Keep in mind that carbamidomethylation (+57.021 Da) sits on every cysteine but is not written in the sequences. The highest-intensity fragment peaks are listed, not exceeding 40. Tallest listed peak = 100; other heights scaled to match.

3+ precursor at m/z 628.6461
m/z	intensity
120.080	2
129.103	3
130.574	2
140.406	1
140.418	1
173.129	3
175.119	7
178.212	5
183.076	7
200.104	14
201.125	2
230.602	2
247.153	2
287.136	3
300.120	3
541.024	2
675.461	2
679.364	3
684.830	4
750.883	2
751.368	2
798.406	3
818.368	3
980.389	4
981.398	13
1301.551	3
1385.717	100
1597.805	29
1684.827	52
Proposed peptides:
#1 AQSPDPEEERLPVFNR: highly likely
Mods: none | Calculated monoisotopic mass: 1882.9173 Da | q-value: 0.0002 | Source protein: Protein TIS11 isoform X1 (LOC113496199, A0A7E5VS77) | Residues: 248-263 | Order not shown by the fragments: A1-Q2, P6-N15
Explained peaks: 175.119 y1 +R, 1385.717 y11, 750.883 y12^2+ +D, 1597.805 y13 +P, 1684.827 y14 +S, 200.104 b2 +AQ, 287.136 b3 +S, 183.076 b2-17, 300.120 internal SPD, 120.080 F immonium

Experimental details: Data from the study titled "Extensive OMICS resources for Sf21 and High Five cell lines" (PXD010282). Species listed for the study: Spodoptera frugiperda and Trichoplusia ni. Sample details: strain: High Five; material: cells; extract: tryptic peptides, high pH reversed-phase prefractionated; method: MaxQuant Andromeda peak list, HCD FTMS. Proteins were subjected to digestion with trypsin. Where isotope peaks gave a fragment's charge, it was converted to its singly charged m/z.